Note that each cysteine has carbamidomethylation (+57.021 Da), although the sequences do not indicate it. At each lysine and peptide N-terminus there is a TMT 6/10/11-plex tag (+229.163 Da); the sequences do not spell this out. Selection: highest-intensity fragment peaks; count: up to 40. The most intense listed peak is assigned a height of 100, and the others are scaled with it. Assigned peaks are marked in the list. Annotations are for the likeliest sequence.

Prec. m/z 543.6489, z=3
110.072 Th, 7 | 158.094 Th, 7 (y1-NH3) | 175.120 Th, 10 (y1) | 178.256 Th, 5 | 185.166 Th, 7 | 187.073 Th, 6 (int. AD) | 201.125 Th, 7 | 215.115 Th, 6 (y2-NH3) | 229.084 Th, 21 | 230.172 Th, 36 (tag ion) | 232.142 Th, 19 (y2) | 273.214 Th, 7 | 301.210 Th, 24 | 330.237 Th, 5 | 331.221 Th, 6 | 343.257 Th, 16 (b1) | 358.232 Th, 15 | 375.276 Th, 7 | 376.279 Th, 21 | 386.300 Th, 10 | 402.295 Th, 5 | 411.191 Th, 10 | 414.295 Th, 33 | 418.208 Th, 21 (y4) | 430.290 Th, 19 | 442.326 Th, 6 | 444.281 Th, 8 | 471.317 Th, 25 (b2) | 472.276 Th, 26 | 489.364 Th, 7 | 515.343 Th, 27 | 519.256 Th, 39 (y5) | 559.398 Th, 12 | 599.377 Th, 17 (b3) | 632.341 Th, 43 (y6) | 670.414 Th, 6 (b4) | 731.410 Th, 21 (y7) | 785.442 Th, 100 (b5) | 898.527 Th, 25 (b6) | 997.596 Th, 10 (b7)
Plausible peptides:
1. LQQADIVITGEGR | 0.99
Modified residues: only the fixed ones
Elemental formula: C67[13C]4H122N19[15N]O23
Calculated mass: 1627.9096 Da
Mass error: +9.3 ppm
Matched intensity: 58%
Backbone bonds with an ion: 11 of 12
Protein match: Glycerate kinase (Dhaf_3291, B8G2F9)

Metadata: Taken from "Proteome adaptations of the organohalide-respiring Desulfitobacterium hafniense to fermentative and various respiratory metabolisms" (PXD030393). The sample was prepared from Desulfitobacterium hafniense DCB-2. Recorded for this sample: strain: DCB-2; material: cells; extract: OFF-Gel peptide fraction; fraction: 01. The digesting enzyme was trypsin. Spectra were acquired by HCD fragmentation; the instrument was Orbitrap Fusion Lumos.